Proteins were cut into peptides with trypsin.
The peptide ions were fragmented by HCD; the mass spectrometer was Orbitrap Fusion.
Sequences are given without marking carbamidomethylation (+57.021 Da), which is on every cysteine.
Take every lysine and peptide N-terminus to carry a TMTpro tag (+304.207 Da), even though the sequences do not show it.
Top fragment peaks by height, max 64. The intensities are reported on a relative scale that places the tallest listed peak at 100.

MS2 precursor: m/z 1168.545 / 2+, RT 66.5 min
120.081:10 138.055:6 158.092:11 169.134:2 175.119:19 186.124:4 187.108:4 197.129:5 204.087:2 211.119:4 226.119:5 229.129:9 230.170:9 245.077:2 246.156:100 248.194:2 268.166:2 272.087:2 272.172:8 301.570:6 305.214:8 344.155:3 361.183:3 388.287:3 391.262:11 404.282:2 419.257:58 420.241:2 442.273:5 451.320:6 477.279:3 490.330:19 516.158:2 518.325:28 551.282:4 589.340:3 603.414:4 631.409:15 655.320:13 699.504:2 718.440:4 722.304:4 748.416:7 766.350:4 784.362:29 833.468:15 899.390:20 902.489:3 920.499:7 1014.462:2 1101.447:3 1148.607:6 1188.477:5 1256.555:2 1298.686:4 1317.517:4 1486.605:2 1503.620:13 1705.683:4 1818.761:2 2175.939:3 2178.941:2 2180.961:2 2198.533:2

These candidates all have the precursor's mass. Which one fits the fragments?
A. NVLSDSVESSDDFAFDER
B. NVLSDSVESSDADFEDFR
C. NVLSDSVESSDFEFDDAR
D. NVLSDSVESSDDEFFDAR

Answer: D
Per candidate, the matched b and y ions number 16 for A, 15 for B, 17 for C and 19 for D.

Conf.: confident, 99%
Fragment matches: 175.119 (y1) | 246.156 (y2) | 361.183 (y3) | 655.320 (y5) | 784.362 (y6) | 899.390 (y7) | 1101.447 (y9) | 1188.477 (y10) | 1317.517 (y11) | 1503.620 (y13) | 1705.683 (y15) | 1818.761 (y16) | 419.257 (b1) | 518.325 (b2) | 631.409 (b3) | 718.440 (b4) | 833.468 (b5) | 920.499 (b6) | 1148.607 (b8) | 158.092 (y1-17) | 229.129 (y2-17) | 344.155 (y3-17) | 766.350 (y6-18) | 1486.605 (y13-17) | 902.489 (b6-18) | 391.262 (a1) | 490.330 (a2) | 603.414 (a3) | 187.108 (SV internal) | 245.077 (DE internal) | 120.081 (imm(F)) | 305.214 (intact tag)